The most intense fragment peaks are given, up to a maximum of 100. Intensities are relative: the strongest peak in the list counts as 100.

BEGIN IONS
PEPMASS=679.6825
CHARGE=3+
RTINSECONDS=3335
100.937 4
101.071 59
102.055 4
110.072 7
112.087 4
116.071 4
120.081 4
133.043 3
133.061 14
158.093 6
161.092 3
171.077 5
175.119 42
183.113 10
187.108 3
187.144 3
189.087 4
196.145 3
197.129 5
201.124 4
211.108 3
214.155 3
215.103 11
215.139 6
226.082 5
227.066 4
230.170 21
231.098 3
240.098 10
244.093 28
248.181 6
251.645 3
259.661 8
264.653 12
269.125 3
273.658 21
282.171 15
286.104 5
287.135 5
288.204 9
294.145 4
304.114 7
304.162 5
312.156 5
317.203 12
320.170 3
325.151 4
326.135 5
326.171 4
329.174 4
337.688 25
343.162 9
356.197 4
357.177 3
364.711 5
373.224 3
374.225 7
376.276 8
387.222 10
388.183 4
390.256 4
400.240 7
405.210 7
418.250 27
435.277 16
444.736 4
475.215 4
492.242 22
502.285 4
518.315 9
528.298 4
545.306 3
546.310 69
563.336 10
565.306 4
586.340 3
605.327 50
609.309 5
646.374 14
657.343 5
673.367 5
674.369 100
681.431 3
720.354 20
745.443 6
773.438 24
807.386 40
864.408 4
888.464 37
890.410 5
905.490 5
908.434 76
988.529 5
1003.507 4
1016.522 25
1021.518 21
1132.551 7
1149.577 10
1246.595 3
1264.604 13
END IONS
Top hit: [TMT6plex]-STQQVDQLTSDLSTER
How sure: almost certain, 99%
Modifications: a TMT 6/10/11-plex tag on the N-terminus
Formula: C80[13C]4H142N23[15N]O34
Monoisotopic mass: 2036.0225 Da
Explained intensity: 75%
Cleavages seen: 15 of 15
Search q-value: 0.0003
Protein match: Myosin-9 (MYH9, A0A669EV78)
Taxon: Oreochromis niloticus
Residues whose order the peaks leave open: none
Identified fragments: Imm-Q at 101.071, Imm-E at 102.055, Imm-R-NH3 at 112.087, y1-NH3+ at 158.093, internal-TS-CO at 161.092, internal-TS-H2O at 171.077, y1+ at 175.119, internal-LS-H2O at 183.113, internal-VD-CO at 187.108, internal-LT-CO at 187.144, internal-TS at 189.087, internal-LT-H2O at 197.129, internal-LS at 201.124, internal-VD at 215.103, internal-LT at 215.139, intact tag at 230.170, internal-TE at 231.098, internal-DQ at 244.093, internal-TSD-H2O at 286.104, y2-NH3+ at 287.135, internal-TSD at 304.114, y2+ at 304.162, b1+ at 317.203, internal-QVD at 343.162, internal-DQL at 357.177, y3-NH3+ at 388.183, a2+ at 390.256, b2-H2O+ at 400.240, y3+ at 405.210, b2+ at 418.250, y4-NH3+ at 475.215, y4+ at 492.242, a3+ at 518.315, b3-H2O+ at 528.298, b3+ at 546.310, y5+ at 605.327, a4+ at 646.374, b4-NH3+ at 657.343, b4+ at 674.369, y6+ at 720.354, a5+ at 745.443, b5+ at 773.438, y7+ at 807.386, b6+ at 888.464, y8+ at 908.434, a7+ at 988.529, y9-H2O+ at 1003.507, b7+ at 1016.522, y9+ at 1021.518, y10-NH3+ at 1132.551, y10+ at 1149.577, y11-H2O+ at 1246.595, y11+ at 1264.604

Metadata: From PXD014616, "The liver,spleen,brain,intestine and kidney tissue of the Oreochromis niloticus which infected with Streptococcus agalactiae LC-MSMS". Taxonomy: Oreochromis niloticus niloticus. Sample details: fraction: 5. Proteins were digested with trypsin. MS/MS on Q Exactive, fragmentation by HCD.